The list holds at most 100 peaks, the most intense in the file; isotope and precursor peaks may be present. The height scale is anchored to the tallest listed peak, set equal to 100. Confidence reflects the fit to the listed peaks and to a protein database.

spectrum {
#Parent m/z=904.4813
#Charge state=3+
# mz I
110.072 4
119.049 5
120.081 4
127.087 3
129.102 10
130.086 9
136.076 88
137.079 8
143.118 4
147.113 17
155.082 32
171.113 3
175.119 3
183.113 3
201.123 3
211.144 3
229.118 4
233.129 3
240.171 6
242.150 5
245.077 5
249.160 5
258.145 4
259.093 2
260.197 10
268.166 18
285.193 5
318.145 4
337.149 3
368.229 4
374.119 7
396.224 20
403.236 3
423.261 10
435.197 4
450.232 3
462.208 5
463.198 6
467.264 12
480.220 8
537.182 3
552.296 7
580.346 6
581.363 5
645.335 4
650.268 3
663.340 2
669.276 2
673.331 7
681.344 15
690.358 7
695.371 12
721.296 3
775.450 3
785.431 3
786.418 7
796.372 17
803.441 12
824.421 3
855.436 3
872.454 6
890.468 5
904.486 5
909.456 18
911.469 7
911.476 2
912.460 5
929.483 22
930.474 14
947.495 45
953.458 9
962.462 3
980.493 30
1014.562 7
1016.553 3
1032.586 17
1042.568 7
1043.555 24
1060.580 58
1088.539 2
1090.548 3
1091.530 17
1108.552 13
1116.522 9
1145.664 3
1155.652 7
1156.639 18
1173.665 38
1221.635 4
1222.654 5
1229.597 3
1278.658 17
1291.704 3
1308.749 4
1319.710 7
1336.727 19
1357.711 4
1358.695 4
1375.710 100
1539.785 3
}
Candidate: QVDHPLLSGLLYPGLQALDEEYLK
How sure: firm
Mods: none | Calculated monoisotopic mass: 2710.4218 Da | Intensity explained: 85% | Precursor neutral mass: 2710.422 Da | Order not fixed by the main ion series: Q1-H4, P5-L6
Ions assigned: Imm-H at 110.072, PG-CO internal at 127.087, y1-H2O at 129.102, y1-NH3 at 130.086, Imm-Y at 136.076, Imm-Y isotope at 137.079, GL-CO internal at 143.118, y1 at 147.113, PG internal at 155.082, GL internal at 171.113, LS-H2O internal at 183.113, LS internal at 201.123, PL internal at 211.144, LD internal at 229.118, LQ internal at 242.150, DE internal at 245.077, LSG internal at 258.145, EE internal at 259.093, y2 at 260.197, PGL internal at 268.166, YPG internal at 318.145, DEE internal at 374.119, PGLQ internal at 396.224, y3 at 423.261, b4-H2O at 462.208, b4-NH3 at 463.198, PGLQA internal at 467.264, b4 at 480.220, DEEY internal at 537.182, PGLQAL internal at 580.346, PLLSGL internal at 581.363, y5-H2O at 663.340, b6-NH3 at 673.331, y5 at 681.344, b6 at 690.358, a7 at 775.450, b7-H2O at 785.431, b7-NH3 at 786.418, y6 at 796.372, b7 at 803.441, b8 at 890.468, prec^3+ at 904.486, y7 at 909.456, b9-H2O at 929.483, b9-NH3 at 930.474, b9 at 947.495, y8 at 980.493, a10 at 1032.586, b10-H2O at 1042.568, b10-NH3 at 1043.555, b10 at 1060.580, y9-H2O at 1090.548, y9-NH3 at 1091.530, y9 at 1108.552, a11 at 1145.664, b11-H2O at 1155.652, b11-NH3 at 1156.639, b11 at 1173.665, y10 at 1221.635, y11 at 1278.658, b12-NH3 at 1319.710, b12 at 1336.727, y12-H2O at 1357.711, y12-NH3 at 1358.695, y12 at 1375.710

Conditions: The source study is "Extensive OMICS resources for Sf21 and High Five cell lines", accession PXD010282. The study's record names Spodoptera frugiperda and Trichoplusia ni. The sample: strain: Sf21; material: cells; extract: tryptic peptides, high pH reversed-phase prefractionated; method: MaxQuant Andromeda peak list, HCD FTMS. Cleavage enzyme: trypsin. Where isotope peaks gave a fragment's charge, it was converted to its singly charged m/z.